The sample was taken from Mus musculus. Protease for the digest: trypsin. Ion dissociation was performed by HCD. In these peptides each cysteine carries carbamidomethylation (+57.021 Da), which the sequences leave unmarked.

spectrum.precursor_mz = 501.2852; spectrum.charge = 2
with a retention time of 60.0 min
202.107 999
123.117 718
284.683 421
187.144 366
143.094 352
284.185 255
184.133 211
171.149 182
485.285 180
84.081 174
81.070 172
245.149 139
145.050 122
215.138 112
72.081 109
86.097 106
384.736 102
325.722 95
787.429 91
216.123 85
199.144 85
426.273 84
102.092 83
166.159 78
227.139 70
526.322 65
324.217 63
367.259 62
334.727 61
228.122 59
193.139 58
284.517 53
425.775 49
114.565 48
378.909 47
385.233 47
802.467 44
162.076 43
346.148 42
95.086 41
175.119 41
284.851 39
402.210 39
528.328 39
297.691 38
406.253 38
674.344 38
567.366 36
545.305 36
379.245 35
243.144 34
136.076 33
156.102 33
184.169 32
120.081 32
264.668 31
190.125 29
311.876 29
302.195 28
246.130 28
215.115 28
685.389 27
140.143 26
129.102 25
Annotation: 175.119: y1, 545.305: y5, 674.344: y6, 787.429: y7, 215.138: b2, 187.144: a2, 86.097: imm(L/I)
Possible peptides:
1. TILEELGAR [90%]
Elemental formula: C43H76N12O15
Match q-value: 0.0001
Source protein: UDP-glucuronosyltransferase 2A3 (Ugt2a3, Q8BWQ1)
Position in protein: 41-49
Organism: Mus musculus
Stretches of unproven order: T1-I2, E5-A8